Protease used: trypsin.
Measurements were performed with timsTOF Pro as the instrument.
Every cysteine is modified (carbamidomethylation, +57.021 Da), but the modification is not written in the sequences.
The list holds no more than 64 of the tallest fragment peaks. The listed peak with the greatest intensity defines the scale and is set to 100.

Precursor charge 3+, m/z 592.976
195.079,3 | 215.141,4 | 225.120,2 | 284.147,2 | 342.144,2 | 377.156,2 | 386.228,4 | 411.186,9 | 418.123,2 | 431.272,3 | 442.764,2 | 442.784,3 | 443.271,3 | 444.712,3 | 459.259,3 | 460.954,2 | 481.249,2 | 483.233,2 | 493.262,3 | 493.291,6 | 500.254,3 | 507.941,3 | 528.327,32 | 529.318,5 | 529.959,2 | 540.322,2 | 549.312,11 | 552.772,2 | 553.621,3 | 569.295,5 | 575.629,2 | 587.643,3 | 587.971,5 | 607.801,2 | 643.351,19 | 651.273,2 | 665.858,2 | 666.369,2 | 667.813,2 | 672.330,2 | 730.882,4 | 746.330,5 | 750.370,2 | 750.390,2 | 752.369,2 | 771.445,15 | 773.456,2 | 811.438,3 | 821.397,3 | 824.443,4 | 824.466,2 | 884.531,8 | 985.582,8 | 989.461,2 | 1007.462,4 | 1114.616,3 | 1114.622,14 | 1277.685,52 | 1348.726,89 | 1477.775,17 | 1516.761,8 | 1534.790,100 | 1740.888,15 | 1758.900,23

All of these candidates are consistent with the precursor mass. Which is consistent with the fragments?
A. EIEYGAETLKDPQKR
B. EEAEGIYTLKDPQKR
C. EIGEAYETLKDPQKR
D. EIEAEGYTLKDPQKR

C, EIGEAYETLKDPQKR.

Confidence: near certain
Fragment assignments: 431.272 [y3], 528.327 [y4], 643.351 [y5], 771.445 [y6], 386.228 [y6++], 884.531 [y7], 442.764 [y7++], 985.582 [y8], 493.291 [y8++], 1114.622 [y9], 1277.685 [y10], 1348.726 [y11], 1477.775 [y12], 493.262 [y12+++], 1534.790 [y13], 824.443 [y14++], 549.312 [y9-NH3++], 665.858 [y11-H2O++], 730.882 [y12-NH3++], 1516.761 [y13-H2O], 225.120 [b2-H2O], 411.186 [b4-H2O], 215.141 [a2]